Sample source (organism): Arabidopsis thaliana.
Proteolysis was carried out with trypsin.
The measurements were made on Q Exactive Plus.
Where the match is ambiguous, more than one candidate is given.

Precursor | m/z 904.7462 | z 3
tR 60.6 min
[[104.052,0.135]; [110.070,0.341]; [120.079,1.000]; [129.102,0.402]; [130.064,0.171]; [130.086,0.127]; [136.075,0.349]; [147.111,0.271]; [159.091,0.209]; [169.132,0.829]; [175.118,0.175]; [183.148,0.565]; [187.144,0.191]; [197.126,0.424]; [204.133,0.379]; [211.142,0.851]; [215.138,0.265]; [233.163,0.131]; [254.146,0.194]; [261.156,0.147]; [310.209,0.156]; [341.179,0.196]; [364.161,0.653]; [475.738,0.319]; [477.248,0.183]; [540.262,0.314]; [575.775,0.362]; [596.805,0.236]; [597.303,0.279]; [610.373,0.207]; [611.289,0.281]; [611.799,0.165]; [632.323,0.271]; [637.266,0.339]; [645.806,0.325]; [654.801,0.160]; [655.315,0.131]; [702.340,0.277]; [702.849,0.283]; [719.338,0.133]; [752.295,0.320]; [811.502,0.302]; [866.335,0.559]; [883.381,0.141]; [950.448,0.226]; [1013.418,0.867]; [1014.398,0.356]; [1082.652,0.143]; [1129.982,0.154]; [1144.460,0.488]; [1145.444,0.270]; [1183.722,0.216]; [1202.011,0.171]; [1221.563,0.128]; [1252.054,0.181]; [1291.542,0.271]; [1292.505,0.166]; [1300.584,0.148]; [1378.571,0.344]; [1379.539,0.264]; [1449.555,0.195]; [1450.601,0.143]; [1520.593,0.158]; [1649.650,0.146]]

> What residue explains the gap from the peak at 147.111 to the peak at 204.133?
For a gap of 57.022, the match is glycine (G), with residue mass 57.021.

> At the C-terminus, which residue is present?
Lysine [K].

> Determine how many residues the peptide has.
24 residues.

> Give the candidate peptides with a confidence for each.
IPVGSPFDHLEAASFMFNDC[Carbamidomethyl]LC[Carbamidomethyl]GK
Conf.: high, 99%

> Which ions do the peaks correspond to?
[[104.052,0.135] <imm. M>; [110.070,0.341] <imm. H>; [120.079,1.000] <imm. F>; [129.102,0.402] <y1-18>; [130.064,0.171] <unassigned>; [130.086,0.127] <y1-17>; [136.075,0.349] <unassigned>; [147.111,0.271] <y1>; [159.091,0.209] <unassigned>; [169.132,0.829] <PV-28 internal>; [175.118,0.175] <unassigned>; [183.148,0.565] <a2>; [187.144,0.191] <unassigned>; [197.126,0.424] <PV internal>; [204.133,0.379] <y2>; [211.142,0.851] <b2>; [215.138,0.265] <unassigned>; [233.163,0.131] <unassigned>; [254.146,0.194] <unassigned>; [261.156,0.147] <unassigned>; [310.209,0.156] <b3>; [341.179,0.196] <PVGS internal>; [364.161,0.653] <y3>; [475.738,0.319] <b9^2+>; [477.248,0.183] <y4>; [540.262,0.314] <unassigned>; [575.775,0.362] <unassigned>; [596.805,0.236] <b11^2+>; [597.303,0.279] <b11^2+ isotope>; [610.373,0.207] <unassigned>; [611.289,0.281] <unassigned>; [611.799,0.165] <unassigned>; [632.323,0.271] <b12^2+>; [637.266,0.339] <y10-18^2+>; [645.806,0.325] <unassigned>; [654.801,0.160] <unassigned>; [655.315,0.131] <unassigned>; [702.340,0.277] <b14-18^2+>; [702.849,0.283] <unassigned>; [719.338,0.133] <unassigned>; [752.295,0.320] <y6>; [811.502,0.302] <unassigned>; [866.335,0.559] <y7>; [883.381,0.141] <unassigned>; [950.448,0.226] <unassigned>; [1013.418,0.867] <y8>; [1014.398,0.356] <unassigned>; [1082.652,0.143] <unassigned>; [1129.982,0.154] <y19^2+>; [1144.460,0.488] <y9>; [1145.444,0.270] <unassigned>; [1183.722,0.216] <unassigned>; [1202.011,0.171] <y21^2+>; [1221.563,0.128] <unassigned>; [1252.054,0.181] <unassigned>; [1291.542,0.271] <y10>; [1292.505,0.166] <unassigned>; [1300.584,0.148] <unassigned>; [1378.571,0.344] <y11>; [1379.539,0.264] <unassigned>; [1449.555,0.195] <unassigned>; [1450.601,0.143] <unassigned>; [1520.593,0.158] <unassigned>; [1649.650,0.146] <y14>]

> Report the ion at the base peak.
For m/z 120.079, the assignment is imm. F: the immonium ion of phenylalanine.

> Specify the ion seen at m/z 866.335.
The ion y7 accounts for m/z 866.335: the last 7 residues (NDCLCGK), charge 1+.

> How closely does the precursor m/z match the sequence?
Theory gives m/z 904.7467; the error is then -0.5 ppm.

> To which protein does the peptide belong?
Leucine-rich repeat-containing N-terminal plant-type domain-containing protein (AN1_LOCUS13511, A0A654F948), residues 334 to 357; the same sequence is also encoded elsewhere (other genes: 2).